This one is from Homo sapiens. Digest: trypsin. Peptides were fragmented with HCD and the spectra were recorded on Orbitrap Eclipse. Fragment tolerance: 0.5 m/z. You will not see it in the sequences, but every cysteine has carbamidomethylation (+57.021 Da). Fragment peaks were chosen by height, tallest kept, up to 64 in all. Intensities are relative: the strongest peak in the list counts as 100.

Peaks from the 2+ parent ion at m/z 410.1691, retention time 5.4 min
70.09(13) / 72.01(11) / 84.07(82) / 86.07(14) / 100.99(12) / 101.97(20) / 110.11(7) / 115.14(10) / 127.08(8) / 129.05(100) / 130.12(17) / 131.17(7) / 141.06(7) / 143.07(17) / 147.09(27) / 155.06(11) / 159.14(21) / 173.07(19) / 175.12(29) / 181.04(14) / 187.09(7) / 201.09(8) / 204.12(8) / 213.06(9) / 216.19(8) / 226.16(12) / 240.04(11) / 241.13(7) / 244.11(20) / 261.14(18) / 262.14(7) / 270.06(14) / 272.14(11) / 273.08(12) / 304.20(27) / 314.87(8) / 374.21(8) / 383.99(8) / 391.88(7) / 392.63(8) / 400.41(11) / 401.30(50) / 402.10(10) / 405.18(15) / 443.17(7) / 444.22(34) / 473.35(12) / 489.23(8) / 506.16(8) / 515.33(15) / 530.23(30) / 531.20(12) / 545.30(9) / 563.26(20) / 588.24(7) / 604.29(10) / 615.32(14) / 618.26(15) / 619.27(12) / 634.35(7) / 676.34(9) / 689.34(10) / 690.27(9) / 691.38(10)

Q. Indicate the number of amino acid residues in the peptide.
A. 7 amino acid residues.

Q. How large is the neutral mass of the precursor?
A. Multiplying (m/z − 1.00728) by 2 gives a neutral mass of 818.324 Da.

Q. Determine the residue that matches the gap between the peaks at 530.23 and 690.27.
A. They sit 160.04 apart, and that matches cysteine (C) with carbamidomethylation (residue mass 160.03).

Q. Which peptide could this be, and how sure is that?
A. ECGPDNK
Match confidence: secure, 99%

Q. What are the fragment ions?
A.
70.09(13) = imm(P) / 72.01(11) = unknown / 84.07(82) = unknown / 86.07(14) = unknown / 100.99(12) = unknown / 101.97(20) = a1 / 110.11(7) = unknown / 115.14(10) = unknown / 127.08(8) = unknown / 129.05(100) = y1-H2O / 130.12(17) = unknown / 131.17(7) = unknown / 141.06(7) = unknown / 143.07(17) = unknown / 147.09(27) = y1 / 155.06(11) = unknown / 159.14(21) = unknown / 173.07(19) = unknown / 175.12(29) = unknown / 181.04(14) = unknown / 187.09(7) = unknown / 201.09(8) = unknown / 204.12(8) = unknown / 213.06(9) = unknown / 216.19(8) = unknown / 226.16(12) = unknown / 240.04(11) = unknown / 241.13(7) = unknown / 244.11(20) = y2-NH3 / 261.14(18) = y2 / 262.14(7) = unknown / 270.06(14) = unknown / 272.14(11) = b2-H2O / 273.08(12) = unknown / 304.20(27) = unknown / 314.87(8) = unknown / 374.21(8) = unknown / 383.99(8) = unknown / 391.88(7) = unknown / 392.63(8) = unknown / 400.41(11) = unknown / 401.30(50) = parent-H2O²⁺ / 402.10(10) = unknown / 405.18(15) = unknown / 443.17(7) = unknown / 444.22(34) = b4 / 473.35(12) = y4 / 489.23(8) = unknown / 506.16(8) = unknown / 515.33(15) = unknown / 530.23(30) = y5 / 531.20(12) = y5 13C / 545.30(9) = unknown / 563.26(20) = unknown / 588.24(7) = unknown / 604.29(10) = unknown / 615.32(14) = unknown / 618.26(15) = unknown / 619.27(12) = unknown / 634.35(7) = unknown / 676.34(9) = unknown / 689.34(10) = unknown / 690.27(9) = y6 / 691.38(10) = unknown

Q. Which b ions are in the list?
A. b4.

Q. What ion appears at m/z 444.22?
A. Ion b4 is the peak at m/z 444.22: the first 4 residues (ECGP), charge 1+.

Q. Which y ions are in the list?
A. y1, y2, y4, y5 and y6.

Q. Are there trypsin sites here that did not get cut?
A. Missed cleavages: none.